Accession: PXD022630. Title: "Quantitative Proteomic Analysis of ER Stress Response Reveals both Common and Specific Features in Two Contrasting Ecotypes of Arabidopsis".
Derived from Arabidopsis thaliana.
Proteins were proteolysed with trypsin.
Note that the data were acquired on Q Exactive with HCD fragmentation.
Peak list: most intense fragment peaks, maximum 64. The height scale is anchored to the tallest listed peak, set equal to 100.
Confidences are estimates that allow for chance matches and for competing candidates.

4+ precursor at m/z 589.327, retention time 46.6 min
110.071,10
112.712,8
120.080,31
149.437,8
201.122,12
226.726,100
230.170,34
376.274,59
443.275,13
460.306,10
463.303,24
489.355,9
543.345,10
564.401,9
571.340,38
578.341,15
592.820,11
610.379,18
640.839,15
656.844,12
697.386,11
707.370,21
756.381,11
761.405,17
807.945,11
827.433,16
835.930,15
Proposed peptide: (+229.16)-VNQIGTVTESIQAALDSK(+229.16) with a sodium ion in place of a proton (+21.982 Da) (unlocalised)
Match confidence: tentative
Neutral mass: 2353.279 Da
Peak labels:
110.071,10 n/a
112.712,8 n/a
120.080,31 n/a
149.437,8 n/a
201.122,12 internal TV
226.726,100 n/a
230.170,34 tag ion
376.274,59 y1+
443.275,13 b2+
460.306,10 n/a
463.303,24 y2+
489.355,9 n/a
543.345,10 a3+
564.401,9 n/a
571.340,38 b3+
578.341,15 y3+
592.820,11 n/a
610.379,18 n/a
640.839,15 n/a
656.844,12 y10++
697.386,11 n/a
707.370,21 y11++
756.381,11 n/a
761.405,17 n/a
807.945,11 n/a
827.433,16 y14-NH3++
835.930,15 y14++